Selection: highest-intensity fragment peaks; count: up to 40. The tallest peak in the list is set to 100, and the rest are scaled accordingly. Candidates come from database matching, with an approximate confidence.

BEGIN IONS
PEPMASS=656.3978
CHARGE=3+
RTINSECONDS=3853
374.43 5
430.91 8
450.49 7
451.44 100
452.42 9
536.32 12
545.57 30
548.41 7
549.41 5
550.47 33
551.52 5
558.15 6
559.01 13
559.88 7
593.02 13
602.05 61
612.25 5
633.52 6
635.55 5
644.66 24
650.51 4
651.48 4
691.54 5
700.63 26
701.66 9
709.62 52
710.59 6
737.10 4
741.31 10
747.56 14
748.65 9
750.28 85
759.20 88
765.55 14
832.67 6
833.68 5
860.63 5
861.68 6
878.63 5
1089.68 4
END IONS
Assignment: DK(+304.21)PTETLLNTVK(+304.21)
Confidence: 99%
Chemical formula: C75[13C]14H153N17[15N]4O27; Calculated monoisotopic mass: 1966.1596 Da; Precursor error: +6.1 ppm; Bond coverage: 5 of 11; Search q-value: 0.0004; Taxon: Homo sapiens
Matched peaks: 451.44 y1 | 452.42 y1+i | 536.32 b7-H2O²⁺ | 545.57 b7²⁺ | 548.41 b2 | 550.47 y2 | 551.52 y2+i | 593.02 b8-H2O²⁺ | 602.05 b8²⁺ | 633.52 y3-H2O | 700.63 b10-H2O²⁺ | 709.62 b10²⁺ | 747.56 y4-H2O | 750.28 b11-H2O²⁺ | 759.20 b11²⁺ | 765.55 y4 | 860.63 y5-H2O | 861.68 y5-NH3 | 878.63 y5 | 1089.68 b7

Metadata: The sample originates from Homo sapiens. Sample details: strain: Ramos; material: cells. The proteins were cleaved with trypsin. Fragmentation was carried out by CID. Expect fragment mass errors of up to 0.5 m/z.